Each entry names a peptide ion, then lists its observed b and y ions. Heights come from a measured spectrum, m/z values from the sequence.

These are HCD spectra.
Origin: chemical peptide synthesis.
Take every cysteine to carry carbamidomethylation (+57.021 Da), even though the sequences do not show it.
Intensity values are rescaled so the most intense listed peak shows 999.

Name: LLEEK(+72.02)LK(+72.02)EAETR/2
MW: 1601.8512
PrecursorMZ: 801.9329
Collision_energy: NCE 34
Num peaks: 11
175.119 999 y1
227.175 136 b2
276.167 221 y2
405.209 230 y3
476.246 314 y4
605.289 406 y5
685.377 230 b5
805.405 737 y6
918.489 496 y7
1118.605 298 y8
1127.619 376 b8

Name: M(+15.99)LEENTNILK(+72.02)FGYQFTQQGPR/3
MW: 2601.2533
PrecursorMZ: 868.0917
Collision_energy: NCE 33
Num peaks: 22
175.119 231 y1
261.127 181 b2
272.172 155 y2
329.193 422 y3
390.169 152 b3
417.217 24 y7²⁺
457.252 283 y4
519.212 84 b4
585.310 263 y5
633.255 99 b5
686.358 568 y6
734.303 94 b6
833.426 898 y7
848.345 180 b7
961.430 239 b8
961.485 394 y8
1074.514 196 b9
1124.548 351 y9
1181.570 999 y10
1328.638 870 y11
1528.754 250 y12
1641.838 51 y13

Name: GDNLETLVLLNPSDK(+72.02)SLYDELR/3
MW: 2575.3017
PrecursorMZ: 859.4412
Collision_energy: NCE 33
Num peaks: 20
173.056 81 b2
175.119 419 y1
287.099 308 b3
288.203 366 y2
400.183 192 b4
417.246 245 y3
529.225 98 b5
532.273 295 y4
548.288 94 y8²⁺
695.336 646 y5
697.844 655 y11²⁺
743.357 147 b7
808.420 404 y6
842.425 121 b8
895.452 768 y7
1095.568 275 y8
1210.595 405 y9
1297.627 360 y10
1394.680 999 y11
1508.723 222 y12

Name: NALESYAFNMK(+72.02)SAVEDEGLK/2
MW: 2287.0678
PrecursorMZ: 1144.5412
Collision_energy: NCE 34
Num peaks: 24
147.113 217 y1
186.087 787 b2
260.197 89 y2
299.171 999 b3
317.218 397 y3
428.214 200 b4
446.261 540 y4
515.246 87 b5
561.288 427 y5
678.309 65 b6
690.330 651 y6
749.346 87 b7
750.345 41 b13²⁺
789.399 413 y7
860.436 442 y8
947.468 903 y9
1141.498 52 b10
1147.584 473 y10
1278.625 334 y11
1392.667 419 y12
1539.736 366 y13
1610.773 293 y14
1773.836 87 y15
1860.868 90 y16

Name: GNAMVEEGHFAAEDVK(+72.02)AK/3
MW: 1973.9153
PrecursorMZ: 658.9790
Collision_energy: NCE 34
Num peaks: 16
147.113 701 y1
172.072 999 b2
218.150 379 y2
243.109 796 b3
418.266 304 y3
517.334 157 y4
594.306 190 y10²⁺
632.361 207 y5
687.338 208 y12²⁺
751.860 291 y13²⁺
761.404 131 y6
801.394 575 y14²⁺
832.441 272 y7
866.914 212 y15²⁺
903.478 392 y8
1050.547 494 y9

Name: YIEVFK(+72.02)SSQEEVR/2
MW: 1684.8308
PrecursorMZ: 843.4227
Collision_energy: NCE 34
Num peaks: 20
175.119 263 y1
274.187 156 y2
277.155 563 b2
403.230 92 y3
406.197 509 b3
505.266 96 b4
517.759 26 y8²⁺
532.273 82 y4
591.293 24 y9²⁺
642.311 21 b10²⁺
652.334 12 b5
660.331 66 y5
747.363 265 y6
834.395 897 y7
852.450 12 b6
1034.511 640 y8
1181.580 999 y9
1280.648 396 y10
1409.691 414 y11
1522.775 9 y12

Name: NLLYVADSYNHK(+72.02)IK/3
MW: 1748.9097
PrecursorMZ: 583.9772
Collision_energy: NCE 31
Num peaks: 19
147.113 999 y1
228.134 414 b2
260.197 381 y2
341.218 362 b3
460.313 94 y3
481.259 141 y7²⁺
574.291 365 y9²⁺
597.372 36 y4
623.825 455 y10²⁺
705.357 180 y11²⁺
711.415 191 y5
761.899 130 y12²⁺
789.414 25 b7
818.441 95 y13²⁺
876.446 17 b8
961.510 85 y7
1076.537 186 y8
1147.574 296 y9
1246.643 84 y10

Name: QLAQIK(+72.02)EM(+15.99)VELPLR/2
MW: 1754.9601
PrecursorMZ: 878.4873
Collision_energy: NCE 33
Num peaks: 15
175.119 237 y1
242.150 36 b2
288.203 53 y2
313.187 300 b3
385.256 999 y3
498.340 390 y4
554.330 38 b5
601.826 71 y9²⁺
627.382 317 y5
658.368 18 y10²⁺
726.451 184 y6
873.486 239 y7
1002.529 537 y8
1202.645 599 y9
1315.729 229 y10

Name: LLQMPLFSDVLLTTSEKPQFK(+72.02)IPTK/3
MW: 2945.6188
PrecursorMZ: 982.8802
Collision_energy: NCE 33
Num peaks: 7
147.113 284 y1
227.175 506 b2
345.213 878 y3
355.234 999 b3
1030.593 512 y8
1231.183 828 y21²⁺
1576.858 264 y13

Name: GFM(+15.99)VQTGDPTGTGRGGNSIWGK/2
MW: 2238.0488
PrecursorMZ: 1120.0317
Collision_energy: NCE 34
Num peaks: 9
147.113 865 y1
204.134 999 y2
205.097 162 b2
737.329 108 b7
768.349 44 b16²⁺
852.356 40 b8
949.408 106 b9
1421.648 59 b14
1478.669 57 b15

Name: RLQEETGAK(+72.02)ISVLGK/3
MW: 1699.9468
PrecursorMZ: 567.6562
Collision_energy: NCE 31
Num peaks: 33
147.113 358 y1
159.113 28 y3²⁺
199.629 32 b3²⁺
204.134 658 y2
270.192 169 b2
308.705 57 y6²⁺
317.218 480 y3
328.672 23 b5²⁺
379.196 113 b6²⁺
398.251 257 b3
407.706 46 b7²⁺
408.763 211 y7²⁺
416.287 236 y4
444.282 114 y8²⁺
503.319 999 y5
523.316 32 y10²⁺
527.294 302 b4
543.283 70 b9²⁺
599.825 34 b10²⁺
616.403 913 y6
643.341 39 b11²⁺
652.359 33 y12²⁺
656.336 250 b5
757.384 87 b6
777.928 34 b14²⁺
814.405 305 b7
816.519 252 y7
885.442 332 b8
887.556 50 y8
944.578 192 y9
1045.625 60 y10
1085.559 290 b9
1198.643 15 b10